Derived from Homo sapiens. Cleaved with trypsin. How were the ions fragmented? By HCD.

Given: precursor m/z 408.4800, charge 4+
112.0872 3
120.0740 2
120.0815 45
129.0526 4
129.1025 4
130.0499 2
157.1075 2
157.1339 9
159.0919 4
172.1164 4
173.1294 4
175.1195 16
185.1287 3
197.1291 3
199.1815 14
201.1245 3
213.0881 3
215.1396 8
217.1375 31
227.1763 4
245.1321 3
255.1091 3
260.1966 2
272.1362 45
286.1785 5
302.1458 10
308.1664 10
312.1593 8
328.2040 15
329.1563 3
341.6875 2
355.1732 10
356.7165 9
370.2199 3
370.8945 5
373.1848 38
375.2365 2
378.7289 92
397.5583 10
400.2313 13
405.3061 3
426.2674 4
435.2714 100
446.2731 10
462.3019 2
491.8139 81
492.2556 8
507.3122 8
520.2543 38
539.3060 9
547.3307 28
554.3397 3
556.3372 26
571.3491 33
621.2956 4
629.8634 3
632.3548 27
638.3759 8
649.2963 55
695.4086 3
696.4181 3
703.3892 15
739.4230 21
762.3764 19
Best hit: RN(+0.98)TFELITVRPQR 90%
Modified residues: deamidation on N2; Mass error: -2.6 ppm; Intensity explained: 74%; Protein: Anillin (ANLN, Q9NQW6); Organism: Homo sapiens; Precursor neutral mass: 1629.891 Da; Residues the ladder does not order: R1-N2, P11-Q12
Annotated peaks:
112.0872 3 imm(R-NH3)
120.0740 2 none
120.0815 45 imm(F)
129.0526 4 none
129.1025 4 none
130.0499 2 none
157.1075 2 y(1)-H2O
157.1339 9 none
159.0919 4 none
172.1164 4 none
173.1294 4 int. TV-CO
175.1195 16 y(1)
185.1287 3 none
197.1291 3 int. IT-H2O
199.1815 14 int. LI-CO
201.1245 3 int. TV
213.0881 3 none
215.1396 8 int. IT
217.1375 31 none
227.1763 4 int. LI
245.1321 3 none
255.1091 3 b(2)-NH3
260.1966 2 none
272.1362 45 b(2)
286.1785 5 none
302.1458 10 none
308.1664 10 none
312.1593 8 none
328.2040 15 y(5)^2
329.1563 3 none
341.6875 2 none
355.1732 10 b(3)-H2O
356.7165 9 none
370.2199 3 none
370.8945 5 none
373.1848 38 b(3)
375.2365 2 none
378.7289 92 y(6)^2
397.5583 10 none
400.2313 13 y(3)
405.3061 3 none
426.2674 4 y(7)-H2O^2
435.2714 100 y(7)^2
446.2731 10 none
462.3019 2 none
491.8139 81 y(8)^2
492.2556 8 a(4)
507.3122 8 none
520.2543 38 b(4)
539.3060 9 y(4)-NH3
547.3307 28 y(9)-H2O^2
554.3397 3 none
556.3372 26 y(4)
571.3491 33 none
621.2956 4 none
629.8634 3 y(10)^2
632.3548 27 none
638.3759 8 y(5)-NH3
649.2963 55 b(5)
695.4086 3 none
696.4181 3 none
703.3892 15 none
739.4230 21 y(6)-NH3
762.3764 19 b(6)